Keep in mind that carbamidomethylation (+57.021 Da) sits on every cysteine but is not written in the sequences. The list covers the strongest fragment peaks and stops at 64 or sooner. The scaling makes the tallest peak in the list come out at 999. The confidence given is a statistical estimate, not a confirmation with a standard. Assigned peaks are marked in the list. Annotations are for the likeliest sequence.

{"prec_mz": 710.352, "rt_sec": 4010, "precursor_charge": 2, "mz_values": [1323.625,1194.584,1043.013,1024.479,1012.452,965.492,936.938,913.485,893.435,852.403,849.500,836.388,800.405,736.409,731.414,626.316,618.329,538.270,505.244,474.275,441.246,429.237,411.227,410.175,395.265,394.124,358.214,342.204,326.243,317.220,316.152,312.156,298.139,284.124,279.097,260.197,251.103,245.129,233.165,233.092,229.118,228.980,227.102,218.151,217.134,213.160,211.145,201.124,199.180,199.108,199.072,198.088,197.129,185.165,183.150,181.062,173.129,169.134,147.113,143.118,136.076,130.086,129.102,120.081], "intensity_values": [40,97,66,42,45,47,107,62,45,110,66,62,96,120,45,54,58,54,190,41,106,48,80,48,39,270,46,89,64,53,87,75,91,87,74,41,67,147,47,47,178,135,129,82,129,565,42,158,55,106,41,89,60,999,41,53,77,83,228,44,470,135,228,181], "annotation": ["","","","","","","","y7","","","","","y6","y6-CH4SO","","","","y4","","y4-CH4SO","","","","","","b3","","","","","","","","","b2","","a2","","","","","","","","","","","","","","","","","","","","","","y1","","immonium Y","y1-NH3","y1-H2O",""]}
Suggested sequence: YDDLIYVM[+15.9949]LMK, 50%; else YDDLIYVMLM[+15.9949]K, 40%
The fragments leave the site open.
Observed mass: 1418.689 Da

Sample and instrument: Sample conditions: organism: Metallosphaera javensis; material: whole cells; treatment: none (host monoculture). Digestion enzyme: trypsin. Recorded with HCD fragmentation (instrument: Orbitrap Exploris 480).